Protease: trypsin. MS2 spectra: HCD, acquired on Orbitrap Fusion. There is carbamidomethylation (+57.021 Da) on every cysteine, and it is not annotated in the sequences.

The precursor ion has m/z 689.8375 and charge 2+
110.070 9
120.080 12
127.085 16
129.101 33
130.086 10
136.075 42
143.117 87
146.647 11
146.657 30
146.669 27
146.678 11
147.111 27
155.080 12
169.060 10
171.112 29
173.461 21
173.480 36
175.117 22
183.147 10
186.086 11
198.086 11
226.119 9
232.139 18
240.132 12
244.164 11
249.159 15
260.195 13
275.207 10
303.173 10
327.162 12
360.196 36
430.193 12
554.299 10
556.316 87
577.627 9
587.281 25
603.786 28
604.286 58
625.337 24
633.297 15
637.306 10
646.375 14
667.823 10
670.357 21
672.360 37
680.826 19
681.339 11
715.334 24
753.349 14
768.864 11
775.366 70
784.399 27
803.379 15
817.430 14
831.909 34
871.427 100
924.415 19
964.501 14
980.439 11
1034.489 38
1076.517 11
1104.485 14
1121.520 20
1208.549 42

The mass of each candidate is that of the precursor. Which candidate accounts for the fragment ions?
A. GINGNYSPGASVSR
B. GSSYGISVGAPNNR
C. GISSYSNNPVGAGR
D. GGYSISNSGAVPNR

GISSYSNNPVGAGR, candidate C.

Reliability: firm
Ion assignments: 871.43 is y9, 556.32 is y6, 143.12 is a2, 136.08 is imm Y, 1208.55 is y12, 1034.49 is y10, 360.20 is y4, 171.11 is b2, 784.40 is y8, 175.12 is y1, 670.36 is y7, 1121.52 is y11, 680.83 is parent-H2O++, 232.14 is y2, 1104.49 is y11-NH3, 240.13 is b3-H2O, 327.16 is b4-H2O, 186.09 is int. GAG, 303.17 is y3